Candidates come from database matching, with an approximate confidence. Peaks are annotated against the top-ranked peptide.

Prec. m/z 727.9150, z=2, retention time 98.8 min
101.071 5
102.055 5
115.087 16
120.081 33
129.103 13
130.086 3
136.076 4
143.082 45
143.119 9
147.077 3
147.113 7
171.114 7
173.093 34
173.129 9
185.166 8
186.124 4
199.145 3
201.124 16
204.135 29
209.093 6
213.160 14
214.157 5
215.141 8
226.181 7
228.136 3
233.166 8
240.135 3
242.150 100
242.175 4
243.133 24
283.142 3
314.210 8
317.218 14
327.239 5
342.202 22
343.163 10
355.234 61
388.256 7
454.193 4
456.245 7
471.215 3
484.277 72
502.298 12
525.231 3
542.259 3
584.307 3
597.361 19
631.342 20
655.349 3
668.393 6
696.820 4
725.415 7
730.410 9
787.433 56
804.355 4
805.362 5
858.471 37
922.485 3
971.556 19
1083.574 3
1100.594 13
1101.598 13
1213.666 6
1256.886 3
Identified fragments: {"102.055": "imm E", "115.087": "a1+", "129.103": "y1-H2O+", "130.086": "y1-NH3+", "143.082": "b1+", "143.119": "int. LG-CO", "147.113": "y1+", "171.114": "int. LG", "185.166": "int. VL-CO", "186.124": "y2-H2O+", "204.135": "y2+", "213.160": "int. VL", "214.157": "a2+", "215.141": "int. LE-CO", "228.136": "int. AGV", "242.150": "b2+", "243.133": "int. LE", "317.218": "y3+", "327.239": "a3+", "342.202": "int. VLE", "343.163": "int. VEN", "355.234": "b3+", "388.256": "y4+", "484.277": "b4+", "502.298": "y5+", "597.361": "b5+", "631.342": "y6+", "668.393": "b6+", "725.415": "b7+", "730.410": "y7+", "787.433": "y8+", "858.471": "y9+", "971.556": "y10+", "1083.574": "y11-NH3+", "1100.594": "y11+", "1101.598": "y11+ M+1"}
Peptide: [Carbamyl]-VVLELAGVENALGK
How sure: 90%
Formula: C64H111N17O21
Matched intensity: 78%
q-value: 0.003
Protein match: Small ribosomal subunit protein uS5c (AXG93_4346s1010, A0A176WU79)
Position in protein: 258-271
Protein's organism: Marchantia polymorpha
Observed mass: 1453.815 Da
Residues whose order the peaks leave open: none

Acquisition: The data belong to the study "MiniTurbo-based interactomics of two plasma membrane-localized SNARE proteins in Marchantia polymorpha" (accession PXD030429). The sample was taken from Marchantia polymorpha. Peptides were produced with trypsin as the protease. Instrument: Q Exactive, HCD.